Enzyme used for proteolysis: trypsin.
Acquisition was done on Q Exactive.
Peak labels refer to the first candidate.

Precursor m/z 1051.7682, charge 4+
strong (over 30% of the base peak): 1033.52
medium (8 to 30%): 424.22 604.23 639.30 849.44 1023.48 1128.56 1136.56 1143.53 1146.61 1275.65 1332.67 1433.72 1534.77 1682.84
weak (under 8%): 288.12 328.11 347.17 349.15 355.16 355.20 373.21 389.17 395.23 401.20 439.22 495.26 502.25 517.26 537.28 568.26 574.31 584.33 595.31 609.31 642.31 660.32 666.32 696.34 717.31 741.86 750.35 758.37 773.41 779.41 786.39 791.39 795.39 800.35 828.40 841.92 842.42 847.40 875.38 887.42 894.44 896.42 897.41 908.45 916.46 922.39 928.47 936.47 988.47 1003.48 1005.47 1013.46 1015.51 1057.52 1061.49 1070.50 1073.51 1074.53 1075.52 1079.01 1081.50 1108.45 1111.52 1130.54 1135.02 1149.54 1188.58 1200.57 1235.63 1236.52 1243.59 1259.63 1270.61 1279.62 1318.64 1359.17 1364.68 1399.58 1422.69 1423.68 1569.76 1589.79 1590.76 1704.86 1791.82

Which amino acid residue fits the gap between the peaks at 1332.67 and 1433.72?
It works out to 101.05, which fits threonine (T) (residue mass 101.05).

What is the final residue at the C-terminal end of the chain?
Lysine, K.

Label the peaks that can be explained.
439.22 is y3 +YEK, 568.26 is y4 +E, 639.30 is y5 +A, 849.44 is y7 +PI, 936.47 is y8 +S, 1033.52 is y9 +P, 517.26 is y9++, 1146.61 is y10 +L, 1275.65 is y11 +E, 1332.67 is y12 +G, 1433.72 is y13 +T, 1534.77 is y14 +T, 1704.86 is y16 +GL, 424.22 is b3 +FIY, 495.26 is b4 +A, 609.31 is b5 +N, 696.34 is b6 +S, 1318.64 is b11, 1569.76 is b13 +HN, 1682.84 is b14 +L, 841.92 is b14++, 1005.47 is b17++ +PDD, 1079.01 is b18++ +F, 1143.53 is b19++ +E, 1015.51 is y9-H2O, 750.35 is b7-NH3, 896.42 is b8-H2O, 897.41 is b8-NH3, 1070.50 is b18-NH3++, 1135.02 is b19-NH3++, 288.12 is internal TGE, 328.11 is internal PDD, 349.15 is internal YAN, 373.21 is internal TGLT, 389.17 is internal TTGE, 395.23 is internal LPSP, 401.20 is internal EITG, 595.31 is internal PSPIAE, 604.23 is internal PDDFE, 717.31 is internal PDDFEI, 842.42 is b14++ M+1

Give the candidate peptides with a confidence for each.
FIYANSAFYQLHNLPDDFEITGLTTGELPSPIAEYEK [99%]

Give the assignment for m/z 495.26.
mz=495.26; ion=b4; description=the first 4 residues (FIYA), charge 1+